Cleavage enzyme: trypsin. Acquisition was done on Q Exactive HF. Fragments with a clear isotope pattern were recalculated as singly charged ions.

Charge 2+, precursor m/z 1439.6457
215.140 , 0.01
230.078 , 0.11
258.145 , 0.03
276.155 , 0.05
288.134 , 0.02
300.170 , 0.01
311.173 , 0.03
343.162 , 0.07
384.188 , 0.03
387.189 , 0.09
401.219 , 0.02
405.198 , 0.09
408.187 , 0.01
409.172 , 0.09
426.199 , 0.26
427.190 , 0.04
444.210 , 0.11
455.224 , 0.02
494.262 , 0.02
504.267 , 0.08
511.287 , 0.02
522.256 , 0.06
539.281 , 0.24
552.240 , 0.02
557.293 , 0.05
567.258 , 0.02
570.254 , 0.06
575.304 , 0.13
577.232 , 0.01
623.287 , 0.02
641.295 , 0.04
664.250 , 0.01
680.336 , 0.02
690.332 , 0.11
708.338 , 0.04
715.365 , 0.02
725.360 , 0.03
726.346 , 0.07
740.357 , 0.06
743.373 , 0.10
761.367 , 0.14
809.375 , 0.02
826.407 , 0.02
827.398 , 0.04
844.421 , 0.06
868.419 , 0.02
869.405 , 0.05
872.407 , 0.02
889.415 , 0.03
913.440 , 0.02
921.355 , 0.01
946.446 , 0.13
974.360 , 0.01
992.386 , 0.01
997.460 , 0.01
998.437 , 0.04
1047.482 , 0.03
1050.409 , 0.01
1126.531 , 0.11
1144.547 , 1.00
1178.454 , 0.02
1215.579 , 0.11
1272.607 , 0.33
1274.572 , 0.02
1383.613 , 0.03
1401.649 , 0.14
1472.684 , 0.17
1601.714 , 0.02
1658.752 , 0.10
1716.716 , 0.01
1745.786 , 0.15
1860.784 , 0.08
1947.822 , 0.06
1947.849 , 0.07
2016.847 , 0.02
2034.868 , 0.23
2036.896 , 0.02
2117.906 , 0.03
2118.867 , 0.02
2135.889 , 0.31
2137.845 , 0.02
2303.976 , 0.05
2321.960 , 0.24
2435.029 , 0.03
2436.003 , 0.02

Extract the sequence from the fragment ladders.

In neutral form, the 2+ precursor at m/z 1439.6457 has a mass of 2877.277 Da.

y-ion series, C-terminus onward, starting at 19.018 (water plus a proton):
y2 276.155: +257.137 = possibly E + K, or R + T
y3 405.198: +129.043 = E
y4 504.267: +99.069 = V
y5 575.304: +71.037 = A
y6 690.332: +115.028 = D
y7 761.367: +71.035 = A
y8 889.415: +128.048 = Q
y9 946.446: +57.031 = G
y10 1047.482: +101.036 = T
y11 1144.547: +97.065 = P
y12 1215.579: +71.032 = A
y13 1272.607: +57.028 = G
y14 1401.649: +129.042 = E
y15 1472.684: +71.035 = A
y16 1601.714: +129.030 = E
y17 1658.752: +57.038 = G
y18 1745.786: +87.034 = S
y20 1947.849: +202.063 = possibly A + M, or D + S
y21 2034.868: +87.019 = S
End of the y ladder to MH+: 843.42 = an unread stretch

b series | from N-terminus | start H+ (1.007):
b2 230.078: +229.071 = possibly D + N
b3 343.162: +113.084 = L/I
b4 444.210: +101.048 = T
b5 557.293: +113.083 = L/I
b6 743.373: +186.080 = W
b7 844.421: +101.048 = T
b? 2303.976: +1459.555 = an unread stretch

What the steps support is <229.071>LTLWTS<202.063>SGEAEGAPTGQADAVE<257.137>; they leave the rest open. I and L are not distinguished.

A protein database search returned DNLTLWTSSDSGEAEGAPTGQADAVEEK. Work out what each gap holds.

DN accounts for the 229.071 gap (calc. 229.070).
SD accounts for the 202.063 gap (calc. 202.059).
EK accounts for the 257.137 gap (calc. 257.138).
Peptide mass: 2877.279 Da (calculated).

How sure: 0.99
Labelled peaks: y11 1144.547, y13 1272.607, b4-H2O 426.199, b5-H2O 539.281, y21 2034.868, y15 1472.684, y18 1745.786, y7 761.367, y14 1401.649, y9 946.446, y5 575.304, b4 444.210, b2 230.078, y6 690.332, y11-H2O 1126.531, y12 1215.579, y17 1658.752, b6 743.373, y3-H2O 387.189, y3 405.198, y4 504.267, y19 1860.784, b3 343.162, b6-NH3 726.346, y20 1947.849, int. PTGQAD 570.254, b7 844.421, b5 557.293, y2 276.155, b23 2303.976, b7-NH3 827.398, y2-H2O 258.145, y8 889.415, y10 1047.482, int. PTGQ 384.188, b21 2117.906, b6-H2O 725.360, y16 1601.714, b7-H2O 826.407, y21-H2O 2016.847, int. PTGQA 455.224, int. WT 288.134, y8-NH3 872.407, int. TLW 401.219, y22-NH3 2118.867, b8-H2O 913.440, b17-H2O 1716.716, int. LT 215.140, int. LW 300.170